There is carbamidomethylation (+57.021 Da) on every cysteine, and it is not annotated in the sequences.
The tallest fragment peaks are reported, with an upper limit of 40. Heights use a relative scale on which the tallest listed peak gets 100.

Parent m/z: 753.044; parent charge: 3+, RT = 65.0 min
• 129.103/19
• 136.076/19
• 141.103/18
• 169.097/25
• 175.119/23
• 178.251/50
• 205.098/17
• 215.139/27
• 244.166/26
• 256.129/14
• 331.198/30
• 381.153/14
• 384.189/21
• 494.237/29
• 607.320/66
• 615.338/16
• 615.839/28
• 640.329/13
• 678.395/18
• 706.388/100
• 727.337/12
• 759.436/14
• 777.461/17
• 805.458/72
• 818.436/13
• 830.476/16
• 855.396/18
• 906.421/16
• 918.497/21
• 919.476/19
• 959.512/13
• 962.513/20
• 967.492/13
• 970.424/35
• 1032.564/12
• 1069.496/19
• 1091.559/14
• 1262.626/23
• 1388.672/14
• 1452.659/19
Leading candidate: HGGEILVVPASQVDYM[+15.9949]DVSPK, 99%
Modifications: oxidation on M16
Monoisotopic mass: 2256.1096 Da
Matched intensity: 62%
Backbone bonds with an ion: 10 of 20
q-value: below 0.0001
Annotated peaks: 706.39: b7, 805.46: b8, 607.32: b6, 970.42: y8, 331.20: y3, 494.24: b5, 244.17: y2, 169.10: internal-PA, 384.19: internal-PASQ, 1069.50: y9, 1452.66: y13, 129.10: y1-H2O, 136.08: Y immonium, 141.10: internal-PA-CO, 678.40: a7, 855.40: y7, 777.46: a8, 906.42: y8-CH4SO, 256.13: internal-PAS, 381.15: b4, 1388.67: y13-CH4SO
Probably mixed in: EISSEEATAAIIDR (2+, m/z 752.88): 175.12: y1, 759.44: y7, 830.48: y8, 959.51: y9, 1262.63: y12

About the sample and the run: The analysed material came from Moorella thermoacetica ATCC 39073. Experimental condition: strain: ATCC 39073. Enzymatic digestion was performed using trypsin. Acquisition: HCD on Orbitrap Fusion Lumos.